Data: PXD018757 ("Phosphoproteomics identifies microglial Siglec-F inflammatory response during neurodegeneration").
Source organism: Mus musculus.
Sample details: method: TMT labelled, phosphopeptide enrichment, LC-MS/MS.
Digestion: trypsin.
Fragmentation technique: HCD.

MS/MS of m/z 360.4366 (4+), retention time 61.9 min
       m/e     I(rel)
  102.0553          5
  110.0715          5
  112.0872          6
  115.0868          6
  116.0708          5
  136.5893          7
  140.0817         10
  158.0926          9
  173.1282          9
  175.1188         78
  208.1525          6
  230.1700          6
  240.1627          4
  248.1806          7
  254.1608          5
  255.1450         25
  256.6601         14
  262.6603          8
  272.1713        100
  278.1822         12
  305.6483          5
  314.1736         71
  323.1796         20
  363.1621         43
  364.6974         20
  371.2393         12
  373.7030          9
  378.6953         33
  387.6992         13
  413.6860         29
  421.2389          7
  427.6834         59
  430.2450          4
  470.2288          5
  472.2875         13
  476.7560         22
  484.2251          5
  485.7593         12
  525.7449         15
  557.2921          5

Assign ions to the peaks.
imm(E) 102.0553
imm(R-NH3) 112.0872
y2++ 136.5893
y1-NH3 158.0926
y1 175.1188
intact tag 230.1700
y2-H2O 254.1608
y2-NH3 255.1450
b3-H3PO4++ 256.6601
y2 272.1713
b3++ 305.6483
b4-H3PO4++ 314.1736
b4++ 363.1621
y3 371.2393
b5-H3PO4++ 378.6953
b5++ 427.6834
y4 472.2875
b6++ 484.2251
b7-H3PO4++ 485.7593
b7-H2O++ 525.7449

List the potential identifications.
[+229.1629]-RGS[+79.9663]DELTVPR
Est. probability: 99%